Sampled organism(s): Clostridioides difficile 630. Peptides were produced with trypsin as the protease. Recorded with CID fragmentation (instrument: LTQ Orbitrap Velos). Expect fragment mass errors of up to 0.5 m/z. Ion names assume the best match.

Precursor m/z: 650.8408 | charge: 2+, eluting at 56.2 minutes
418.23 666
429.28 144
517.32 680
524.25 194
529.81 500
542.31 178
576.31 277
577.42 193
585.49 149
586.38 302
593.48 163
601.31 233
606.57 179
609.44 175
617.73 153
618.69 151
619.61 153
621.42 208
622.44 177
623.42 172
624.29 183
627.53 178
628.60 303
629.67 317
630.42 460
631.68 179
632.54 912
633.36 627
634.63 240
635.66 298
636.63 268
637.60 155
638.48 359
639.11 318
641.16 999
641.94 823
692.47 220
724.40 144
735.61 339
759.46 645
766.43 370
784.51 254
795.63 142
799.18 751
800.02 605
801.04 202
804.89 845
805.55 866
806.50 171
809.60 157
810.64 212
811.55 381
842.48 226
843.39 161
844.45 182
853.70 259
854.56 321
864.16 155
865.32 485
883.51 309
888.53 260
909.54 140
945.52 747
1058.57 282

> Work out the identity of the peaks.
418.23: y3, 517.32: y4, 630.42: y5, 759.46: y6, 888.53: y7, 945.52: y8, 1058.57: y9, 529.81: y9++, 586.38: y10++, 542.31: b5, 784.51: b7, 883.51: b8, 524.25: b5-H2O, 766.43: b7-H2O

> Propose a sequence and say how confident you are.
ELLGEEIVENR (near certain, 99%)